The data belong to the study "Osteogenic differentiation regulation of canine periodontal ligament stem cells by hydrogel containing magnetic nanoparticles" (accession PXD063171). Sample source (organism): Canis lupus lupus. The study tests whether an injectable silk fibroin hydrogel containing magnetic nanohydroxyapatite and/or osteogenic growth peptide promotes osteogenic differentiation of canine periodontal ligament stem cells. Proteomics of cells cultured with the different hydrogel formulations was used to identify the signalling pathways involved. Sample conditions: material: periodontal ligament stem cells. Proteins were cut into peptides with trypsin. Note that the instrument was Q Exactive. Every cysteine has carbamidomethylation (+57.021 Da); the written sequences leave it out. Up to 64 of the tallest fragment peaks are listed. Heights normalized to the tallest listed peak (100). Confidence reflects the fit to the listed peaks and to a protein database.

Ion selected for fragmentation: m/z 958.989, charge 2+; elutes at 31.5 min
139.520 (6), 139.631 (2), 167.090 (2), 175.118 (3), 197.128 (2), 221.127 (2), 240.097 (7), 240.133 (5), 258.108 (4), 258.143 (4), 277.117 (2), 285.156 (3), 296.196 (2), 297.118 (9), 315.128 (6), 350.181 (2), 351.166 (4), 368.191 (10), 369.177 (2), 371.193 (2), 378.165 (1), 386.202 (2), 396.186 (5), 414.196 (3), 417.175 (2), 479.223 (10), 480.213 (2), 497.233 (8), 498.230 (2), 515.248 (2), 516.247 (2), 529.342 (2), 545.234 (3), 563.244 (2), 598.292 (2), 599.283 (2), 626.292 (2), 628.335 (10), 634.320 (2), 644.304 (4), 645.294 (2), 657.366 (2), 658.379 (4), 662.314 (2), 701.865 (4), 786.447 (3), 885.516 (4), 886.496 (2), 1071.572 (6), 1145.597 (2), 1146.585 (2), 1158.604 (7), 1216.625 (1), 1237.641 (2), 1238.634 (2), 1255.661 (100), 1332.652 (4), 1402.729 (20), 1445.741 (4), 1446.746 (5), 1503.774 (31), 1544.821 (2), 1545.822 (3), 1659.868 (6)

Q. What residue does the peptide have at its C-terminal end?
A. R (arginine).

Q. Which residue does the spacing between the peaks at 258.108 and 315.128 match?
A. The match is glycine (G): gap 57.020, residue mass 57.021.

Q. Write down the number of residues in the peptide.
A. Peptide length = 17 residues.

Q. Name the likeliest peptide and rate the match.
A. EQGVTFPSGEVQEQLIR (prob. 99%)

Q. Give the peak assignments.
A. [(175.118, "y(1)"), (240.097, "b(2)-H2O"), (240.133, "internal GVT-H2O"), (258.108, "b(2)"), (258.143, "internal GVT"), (285.156, "internal QGV"), (297.118, "b(3)-H2O"), (315.128, "b(3)"), (371.193, "internal EQL"), (386.202, "a(4)"), (396.186, "b(4)-H2O"), (414.196, "b(4)"), (497.233, "b(5)-H2O"), (515.248, "b(5)"), (529.342, "y(4)"), (628.335, "y(11)++"), (634.320, "a(6)"), (644.304, "b(6)-H2O"), (645.294, "b(6)-NH3"), (658.379, "y(5)"), (662.314, "b(6)"), (701.865, "y(12)++"), (786.447, "y(6)"), (885.516, "y(7)"), (1071.572, "y(9)"), (1158.604, "y(10)"), (1237.641, "y(11)-H2O"), (1238.634, "y(11)-NH3"), (1255.661, "y(11)"), (1402.729, "y(12)"), (1503.774, "y(13)"), (1659.868, "y(15)")]